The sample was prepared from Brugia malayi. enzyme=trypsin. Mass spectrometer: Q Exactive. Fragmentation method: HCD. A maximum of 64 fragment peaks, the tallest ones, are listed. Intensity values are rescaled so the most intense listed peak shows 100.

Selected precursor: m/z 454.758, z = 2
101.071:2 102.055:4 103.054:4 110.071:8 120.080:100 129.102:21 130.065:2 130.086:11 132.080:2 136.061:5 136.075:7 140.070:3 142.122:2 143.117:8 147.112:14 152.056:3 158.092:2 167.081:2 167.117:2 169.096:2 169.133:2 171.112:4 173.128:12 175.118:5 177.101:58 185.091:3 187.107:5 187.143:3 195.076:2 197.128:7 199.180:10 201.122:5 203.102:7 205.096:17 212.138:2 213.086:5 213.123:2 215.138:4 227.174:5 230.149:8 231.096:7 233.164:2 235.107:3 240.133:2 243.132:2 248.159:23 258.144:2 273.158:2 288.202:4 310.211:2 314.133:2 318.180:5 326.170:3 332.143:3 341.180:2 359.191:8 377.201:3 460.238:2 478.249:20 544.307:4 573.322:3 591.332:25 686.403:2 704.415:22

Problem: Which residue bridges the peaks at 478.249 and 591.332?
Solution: The spacing of 113.083 matches leucine or isoleucine (L/I), whose residue mass is 113.084.

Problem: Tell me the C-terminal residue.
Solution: It is lysine (K).

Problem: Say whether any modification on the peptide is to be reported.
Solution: None to report.

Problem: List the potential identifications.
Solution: GFLLTETK (confidence 99%)

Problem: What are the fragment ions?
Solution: E immonium = 102.055 | F immonium = 120.080 | y1-H2O = 129.102 | y1-NH3 = 130.086 | y1 = 147.112 | a2 = 177.101 | internal LT-CO = 187.143 | internal LT-H2O = 197.128 | internal LL-CO = 199.180 | internal TE-CO = 203.102 | b2 = 205.096 | internal TE-H2O = 213.086 | internal LT = 215.138 | internal LL = 227.174 | y2-H2O = 230.149 | internal TE = 231.096 | y2 = 248.159 | internal TET-H2O = 314.133 | b3 = 318.180 | internal TET = 332.143 | y3-H2O = 359.191 | y3 = 377.201 | y4-H2O = 460.238 | y4 = 478.249 | y5-H2O = 573.322 | y5 = 591.332 | y6-H2O = 686.403 | y6 = 704.415

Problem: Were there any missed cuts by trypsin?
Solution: Missed cleavages: none.